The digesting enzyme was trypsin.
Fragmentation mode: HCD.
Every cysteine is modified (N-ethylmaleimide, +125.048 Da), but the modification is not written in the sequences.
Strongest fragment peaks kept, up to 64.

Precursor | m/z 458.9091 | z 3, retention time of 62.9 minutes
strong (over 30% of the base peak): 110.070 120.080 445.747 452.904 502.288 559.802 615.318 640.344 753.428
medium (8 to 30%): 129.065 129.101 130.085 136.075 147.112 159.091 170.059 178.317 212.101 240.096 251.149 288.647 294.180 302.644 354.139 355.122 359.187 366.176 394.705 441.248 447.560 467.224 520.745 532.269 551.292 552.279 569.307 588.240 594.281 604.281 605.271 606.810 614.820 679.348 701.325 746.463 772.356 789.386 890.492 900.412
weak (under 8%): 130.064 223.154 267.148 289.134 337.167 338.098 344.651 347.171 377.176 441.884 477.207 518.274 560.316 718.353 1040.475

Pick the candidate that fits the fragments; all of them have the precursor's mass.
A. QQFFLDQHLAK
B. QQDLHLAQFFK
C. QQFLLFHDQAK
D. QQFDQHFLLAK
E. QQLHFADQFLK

Select B (QQDLHLAQFFK).

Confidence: 99%
Annotation:
110.070: immonium H
120.080: immonium F
129.101: y1-18
130.085: y1-17
147.112: y1
223.154: LH-28 internal
240.096: b2-17
251.149: LH internal
294.180: y2
302.644: b5-18(2+)
347.171: AQF internal
354.139: b3-18
355.122: b3-17
359.187: b6-18(2+)
366.176: DLH internal
394.705: b7-18(2+)
441.248: y3
445.747: y7(2+)
452.904: precursor-18(3+)
467.224: b4-18
502.288: y8(2+)
532.269: b9-18(2+)
551.292: y9-17(2+)
552.279: y4-17
559.802: y9(2+)
569.307: y4
604.281: b5-18
605.271: b5-17
615.318: y10-17(2+)
640.344: y5
718.353: b6-17
753.428: y6
789.386: b7-17
890.492: y7